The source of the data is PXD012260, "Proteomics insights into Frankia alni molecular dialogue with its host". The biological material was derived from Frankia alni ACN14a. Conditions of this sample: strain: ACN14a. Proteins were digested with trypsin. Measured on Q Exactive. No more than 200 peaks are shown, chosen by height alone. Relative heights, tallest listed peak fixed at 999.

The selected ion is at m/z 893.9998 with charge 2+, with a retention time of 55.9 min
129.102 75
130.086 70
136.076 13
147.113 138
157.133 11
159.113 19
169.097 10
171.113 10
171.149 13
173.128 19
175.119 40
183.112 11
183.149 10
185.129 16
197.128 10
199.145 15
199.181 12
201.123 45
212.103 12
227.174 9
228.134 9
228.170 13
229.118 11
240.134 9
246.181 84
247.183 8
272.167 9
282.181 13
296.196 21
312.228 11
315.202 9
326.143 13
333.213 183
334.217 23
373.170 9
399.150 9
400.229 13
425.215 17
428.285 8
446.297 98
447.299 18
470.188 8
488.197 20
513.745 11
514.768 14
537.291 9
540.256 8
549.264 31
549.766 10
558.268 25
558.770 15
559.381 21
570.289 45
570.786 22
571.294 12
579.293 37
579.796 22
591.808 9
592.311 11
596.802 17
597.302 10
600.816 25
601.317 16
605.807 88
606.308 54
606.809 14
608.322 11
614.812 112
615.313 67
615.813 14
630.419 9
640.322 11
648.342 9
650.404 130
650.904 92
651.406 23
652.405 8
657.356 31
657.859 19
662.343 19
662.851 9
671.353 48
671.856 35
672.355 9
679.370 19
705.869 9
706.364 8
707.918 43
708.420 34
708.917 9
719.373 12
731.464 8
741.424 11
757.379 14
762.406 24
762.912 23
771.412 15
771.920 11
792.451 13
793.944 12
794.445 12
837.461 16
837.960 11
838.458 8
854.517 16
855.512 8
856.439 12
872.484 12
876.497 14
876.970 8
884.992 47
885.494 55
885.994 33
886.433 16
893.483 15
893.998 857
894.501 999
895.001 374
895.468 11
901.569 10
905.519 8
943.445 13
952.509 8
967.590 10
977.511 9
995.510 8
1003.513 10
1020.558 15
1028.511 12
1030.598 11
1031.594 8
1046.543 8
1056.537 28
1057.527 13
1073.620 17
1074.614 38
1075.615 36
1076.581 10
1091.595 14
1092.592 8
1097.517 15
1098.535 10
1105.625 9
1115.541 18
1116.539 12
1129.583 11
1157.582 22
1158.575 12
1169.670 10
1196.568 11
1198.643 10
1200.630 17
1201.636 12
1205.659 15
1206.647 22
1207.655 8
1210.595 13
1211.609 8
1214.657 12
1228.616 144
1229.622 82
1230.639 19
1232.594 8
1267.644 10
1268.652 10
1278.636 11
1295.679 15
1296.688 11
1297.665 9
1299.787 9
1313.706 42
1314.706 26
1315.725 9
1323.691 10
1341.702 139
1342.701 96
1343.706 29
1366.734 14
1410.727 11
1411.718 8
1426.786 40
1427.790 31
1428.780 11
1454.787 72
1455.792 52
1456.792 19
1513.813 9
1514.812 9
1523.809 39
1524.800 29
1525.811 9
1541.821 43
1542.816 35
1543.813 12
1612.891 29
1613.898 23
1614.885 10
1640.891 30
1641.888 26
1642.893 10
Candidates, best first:
1) LSGDDIREGLTAIISVK | high
Mods: none; Elemental formula: C77H135N21O27; Calculated monoisotopic mass: 1785.9836 Da; Intensity explained: 81%; Bond coverage: 14 of 16; Protein match: DNA gyrase subunit B (gyrB, Q0RUP2); Species: Frankia alni; Order taken from the database: G3-D4, I6-R7
Fragment assignments:
* 129.102 = y1-H2O
* 130.086 = y1-NH3
* 147.113 = y1
* 157.133 = AI-CO internal
* 171.113 = GL internal
* 173.128 = a2
* 183.112 = b2-H2O
* 185.129 = AI internal
* 199.181 = II-CO internal
* 201.123 = b2
* 227.174 = II internal
* 228.170 = y2-H2O
* 229.118 = DI internal
* 240.134 = b3-H2O
* 246.181 = y2
* 247.183 = y2 M+1
* 315.202 = y3-H2O
* 333.213 = y3
* 334.217 = y3 M+1
* 373.170 = b4
* 428.285 = y4-H2O
* 446.297 = y4
* 447.299 = y4 M+1
* 470.188 = b5-H2O
* 488.197 = b5
* 559.381 = y5
* 570.289 = b11-H2O++
* 570.786 = b11-H2O++ M+1
* 579.293 = b11++
* 579.796 = b11++ M+1
* 605.807 = b12-H2O++
* 606.308 = b12-H2O++ M+1
* 606.809 = b12-H2O++ M+2
* 614.812 = b12++
* 615.313 = b12++ M+1
* 615.813 = b12++ M+2
* 630.419 = y6
* 650.404 = y12++
* 650.904 = y12++ M+1
* 651.406 = y12++ M+2
* 662.343 = b13-H2O++
* 662.851 = b13-H2O++ M+1
* 671.353 = b13++
* 671.856 = b13++ M+1
* 672.355 = b13++ M+2
* 707.918 = y13++
* 708.420 = y13++ M+1
* 708.917 = y13++ M+2
* 731.464 = y7
* 757.379 = b7
* 762.406 = b15-H2O++
* 762.912 = b15-H2O++ M+1
* 771.412 = b15++
* 771.920 = b15++ M+1
* 793.944 = y15++
* 794.445 = y15++ M+1
* 837.461 = y16++
* 837.960 = y16++ M+1
* 838.458 = y16++ M+2
* 884.992 = parent-H2O++
* 885.494 = parent-H2O++ M+1
* 885.994 = parent-H2O++ M+2
* 886.433 = b8
* 893.998 = parent++
* 894.501 = parent++ M+1
* 895.001 = parent++ M+2
* 901.569 = y9
* 943.445 = b9
* 1056.537 = b10
* 1129.583 = a11
* 1157.582 = b11
* 1200.630 = a12
* 1201.636 = a12 M+1
* 1210.595 = b12-H2O
* 1211.609 = b12-H2O M+1
* 1228.616 = b12
* 1229.622 = b12 M+1
* 1299.787 = y12
* 1313.706 = a13
* 1314.706 = a13 M+1
* 1323.691 = b13-H2O
* 1341.702 = b13
* 1342.701 = b13 M+1
* 1343.706 = b13 M+2
* 1426.786 = a14
* 1427.790 = a14 M+1
* 1454.787 = b14
* 1455.792 = b14 M+1
* 1456.792 = b14 M+2
* 1513.813 = a15
* 1514.812 = a15 M+1
* 1523.809 = b15-H2O
* 1524.800 = b15-H2O M+1
* 1525.811 = b15-H2O M+2
* 1541.821 = b15
* 1542.816 = b15 M+1
* 1543.813 = b15 M+2
* 1612.891 = a16
* 1613.898 = a16 M+1
* 1640.891 = b16
* 1641.888 = b16 M+1
* 1642.893 = b16 M+2